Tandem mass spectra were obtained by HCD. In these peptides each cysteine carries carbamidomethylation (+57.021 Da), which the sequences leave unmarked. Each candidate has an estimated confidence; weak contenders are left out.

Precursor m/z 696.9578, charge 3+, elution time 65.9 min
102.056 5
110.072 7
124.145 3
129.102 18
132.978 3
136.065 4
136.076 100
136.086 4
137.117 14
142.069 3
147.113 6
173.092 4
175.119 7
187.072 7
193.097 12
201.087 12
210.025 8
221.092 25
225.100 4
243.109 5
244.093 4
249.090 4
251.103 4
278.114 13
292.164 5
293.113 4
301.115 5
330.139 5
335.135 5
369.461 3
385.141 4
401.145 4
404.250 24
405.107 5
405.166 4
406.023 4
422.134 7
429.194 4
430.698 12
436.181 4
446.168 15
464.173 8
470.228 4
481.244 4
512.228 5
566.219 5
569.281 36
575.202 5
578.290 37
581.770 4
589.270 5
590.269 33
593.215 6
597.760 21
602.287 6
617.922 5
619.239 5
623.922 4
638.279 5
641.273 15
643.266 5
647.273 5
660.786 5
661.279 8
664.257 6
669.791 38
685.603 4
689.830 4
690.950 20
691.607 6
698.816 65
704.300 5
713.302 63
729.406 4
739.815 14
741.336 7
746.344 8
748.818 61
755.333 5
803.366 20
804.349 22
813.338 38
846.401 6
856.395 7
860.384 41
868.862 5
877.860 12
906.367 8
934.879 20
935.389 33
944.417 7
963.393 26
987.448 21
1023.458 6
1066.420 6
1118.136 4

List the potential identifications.
YGGGEEASGSGGGYGGGSGKSSHS - confident, 99%

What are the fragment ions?
Imm-Y: 136.076
y17^2+: 713.302
y18^2+: 748.818
y10: 860.384
y19^2+: 813.338
y16^2+: 669.791
y23^2+: 963.393
b2: 221.092
y19-H2O^2+: 804.349
y14^2+: 597.760
prec-H2O^3+: 690.950
y22^2+: 934.879
y9: 803.366
b5-H2O: 446.168
y15^2+: 641.273
y18-H2O^2+: 739.815
b3: 278.114
y10^2+: 430.698
int(EA): 201.087
a2: 193.097
y20^2+: 877.860
y8: 746.344
y21^2+: 906.367
b5: 464.173
y16-NH3^2+: 661.279
Imm-H: 110.072
int(GE): 187.072
y11: 1023.458
b6: 593.215
y6: 602.287
b7: 664.257
b13: 1066.420
y17-H2O^2+: 704.300
y20-H2O^2+: 868.862
b4: 335.135
b6-H2O: 575.202
y16-H2O^2+: 660.786
y3: 330.139
y11^2+: 512.228
Imm-E: 102.056
y2: 243.109
int(GGGE): 301.115
int(GGE): 244.093
a5: 436.181
int(EA-CO): 173.092
y2-H2O: 225.100

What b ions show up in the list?
b2, b3, b4, b5, b6, b7 and b13.